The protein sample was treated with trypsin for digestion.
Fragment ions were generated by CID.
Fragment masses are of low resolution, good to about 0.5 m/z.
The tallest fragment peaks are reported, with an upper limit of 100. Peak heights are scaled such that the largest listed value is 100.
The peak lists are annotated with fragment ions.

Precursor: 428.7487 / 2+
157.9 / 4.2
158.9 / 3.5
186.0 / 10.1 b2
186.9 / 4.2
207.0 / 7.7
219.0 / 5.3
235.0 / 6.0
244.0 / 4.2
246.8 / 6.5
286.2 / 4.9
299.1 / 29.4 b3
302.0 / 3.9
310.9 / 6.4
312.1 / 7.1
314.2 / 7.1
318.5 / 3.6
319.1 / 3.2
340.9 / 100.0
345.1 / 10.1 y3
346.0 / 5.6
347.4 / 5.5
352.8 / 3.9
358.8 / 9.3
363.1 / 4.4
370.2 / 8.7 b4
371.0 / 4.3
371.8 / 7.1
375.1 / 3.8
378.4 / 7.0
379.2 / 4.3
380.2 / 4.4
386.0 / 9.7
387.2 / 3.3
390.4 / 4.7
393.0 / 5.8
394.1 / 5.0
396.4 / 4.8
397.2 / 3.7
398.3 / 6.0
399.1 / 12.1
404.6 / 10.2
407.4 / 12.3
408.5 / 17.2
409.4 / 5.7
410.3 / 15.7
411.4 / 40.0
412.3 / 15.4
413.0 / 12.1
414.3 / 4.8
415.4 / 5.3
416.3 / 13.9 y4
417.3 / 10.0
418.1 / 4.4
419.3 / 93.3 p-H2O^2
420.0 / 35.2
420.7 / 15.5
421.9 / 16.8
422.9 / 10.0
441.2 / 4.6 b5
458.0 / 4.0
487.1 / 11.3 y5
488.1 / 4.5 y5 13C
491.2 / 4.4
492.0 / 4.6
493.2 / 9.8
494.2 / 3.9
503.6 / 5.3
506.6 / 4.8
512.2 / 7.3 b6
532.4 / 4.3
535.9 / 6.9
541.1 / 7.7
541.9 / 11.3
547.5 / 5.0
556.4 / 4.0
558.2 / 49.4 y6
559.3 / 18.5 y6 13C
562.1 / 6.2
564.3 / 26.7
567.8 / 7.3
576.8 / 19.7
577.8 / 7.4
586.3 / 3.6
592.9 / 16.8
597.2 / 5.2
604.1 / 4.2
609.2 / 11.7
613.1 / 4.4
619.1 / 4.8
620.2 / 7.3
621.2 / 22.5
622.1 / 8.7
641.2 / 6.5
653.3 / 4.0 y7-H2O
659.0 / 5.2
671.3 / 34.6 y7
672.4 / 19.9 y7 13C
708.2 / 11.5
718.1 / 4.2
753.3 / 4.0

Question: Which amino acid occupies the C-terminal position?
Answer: Lysine, symbol K.

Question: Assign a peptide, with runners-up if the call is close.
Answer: NALAAATPK
Estimated confidence: 99%